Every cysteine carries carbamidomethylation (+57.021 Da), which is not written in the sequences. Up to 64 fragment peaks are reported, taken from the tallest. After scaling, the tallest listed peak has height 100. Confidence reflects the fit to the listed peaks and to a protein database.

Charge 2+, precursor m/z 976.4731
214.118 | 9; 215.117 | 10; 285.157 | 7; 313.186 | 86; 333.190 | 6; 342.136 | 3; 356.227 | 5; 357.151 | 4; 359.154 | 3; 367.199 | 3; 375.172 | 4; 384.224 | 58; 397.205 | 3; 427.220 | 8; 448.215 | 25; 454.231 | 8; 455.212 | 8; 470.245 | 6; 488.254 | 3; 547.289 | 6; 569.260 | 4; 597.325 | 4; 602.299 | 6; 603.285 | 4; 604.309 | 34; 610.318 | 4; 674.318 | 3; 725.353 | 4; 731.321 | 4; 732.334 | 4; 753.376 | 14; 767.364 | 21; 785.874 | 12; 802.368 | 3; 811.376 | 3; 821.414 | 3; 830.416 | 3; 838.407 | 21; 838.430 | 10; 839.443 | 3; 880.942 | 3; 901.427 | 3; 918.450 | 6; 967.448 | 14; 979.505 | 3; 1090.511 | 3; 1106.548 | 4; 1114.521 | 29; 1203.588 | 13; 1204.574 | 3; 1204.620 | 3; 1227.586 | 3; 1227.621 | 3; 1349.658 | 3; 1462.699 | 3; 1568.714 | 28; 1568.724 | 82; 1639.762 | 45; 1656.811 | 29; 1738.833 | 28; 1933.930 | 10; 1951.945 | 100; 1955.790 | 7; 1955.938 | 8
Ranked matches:
1. NVVAPEDIFEAYGVDSAR	99%
PTMs: none; Formula: C86H130N22O30; Mass error: -0.3 ppm; Intensity explained: 72%; Cleavages seen: 13 of 17; From protein: Leucine--tRNA ligase (leuS, B8GW27); Protein positions: 630-647; Species: Caulobacter vibrioides
Matched peaks:
214.118 → b2
313.186 → b3
333.190 → y3
356.227 → a4
359.154 → int. GVDS
367.199 → b4-NH3
384.224 → b4
397.205 → int. VAPE
448.215 → y4
455.212 → int. PEDI
547.289 → y5
604.309 → y6
610.318 → b6
725.353 → b7
731.321 → int. PEDIFE
767.364 → y7
811.376 → y15-H2O++
821.414 → b8-NH3
838.407 → y8
838.430 → b8
967.448 → y9
1114.521 → b10
1227.586 → y11
1568.724 → y14
1639.762 → y15
1738.833 → y16
1951.945 → p

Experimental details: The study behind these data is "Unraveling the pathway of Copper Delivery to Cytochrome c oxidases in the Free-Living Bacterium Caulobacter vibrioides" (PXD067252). Origin (species): Caulobacter vibrioides NA1000. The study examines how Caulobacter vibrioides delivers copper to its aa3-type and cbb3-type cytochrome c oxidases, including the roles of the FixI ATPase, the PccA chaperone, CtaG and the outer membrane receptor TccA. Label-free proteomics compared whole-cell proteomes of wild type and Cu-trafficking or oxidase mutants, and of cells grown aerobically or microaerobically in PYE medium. Sample conditions: strain: NA1000; material: whole cells. The digestion used trypsin. Recorded on timsTOF Pro.